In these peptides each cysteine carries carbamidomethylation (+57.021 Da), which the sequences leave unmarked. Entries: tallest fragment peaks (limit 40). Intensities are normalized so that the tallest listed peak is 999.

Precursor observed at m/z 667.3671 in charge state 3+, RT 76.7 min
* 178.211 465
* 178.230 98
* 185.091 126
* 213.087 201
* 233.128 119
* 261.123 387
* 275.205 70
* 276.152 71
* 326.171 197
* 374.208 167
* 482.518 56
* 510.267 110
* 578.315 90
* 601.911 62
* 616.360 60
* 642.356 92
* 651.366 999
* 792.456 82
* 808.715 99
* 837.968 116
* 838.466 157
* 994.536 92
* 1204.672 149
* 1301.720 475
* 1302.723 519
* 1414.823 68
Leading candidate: DPIPYLPPLEK[+114.0429]LPHEK
Reliability: very high, 99%
Mods: a diglycine remnant of ubiquitin on K11 | Precursor mass error: +0.8 ppm | Matched intensity: 79% | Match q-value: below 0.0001 | Protein: U1 small nuclear ribonucleoprotein 70 kDa (SNRNP70, P08621) | Protein positions: 17-32 | Organism: Homo sapiens | Observed mass: 1999.079 Da
Ions assigned: y2 (276.152), y4 (510.267), y7 (994.536), y9 (1204.672), y10 (1301.720), y10++ (651.366), y11 (1414.823), y13++ (837.968), b2 (213.087), b3 (326.171), y10-H2O++ (642.356), a2 (185.091), internal PY-CO (233.128), internal PY (261.123), internal IPY (374.208), y13++ isotope (838.466), y10 isotope (1302.723)

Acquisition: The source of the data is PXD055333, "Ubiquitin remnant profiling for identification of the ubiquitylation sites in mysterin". Taxonomy: Homo sapiens. Sample conditions: strain: HEK293T; material: cells; extract: K-ε-GG ubiquitin remnant peptide enrichment. Protease for the digest: trypsin. MS/MS on Orbitrap Fusion Lumos, fragmentation by HCD.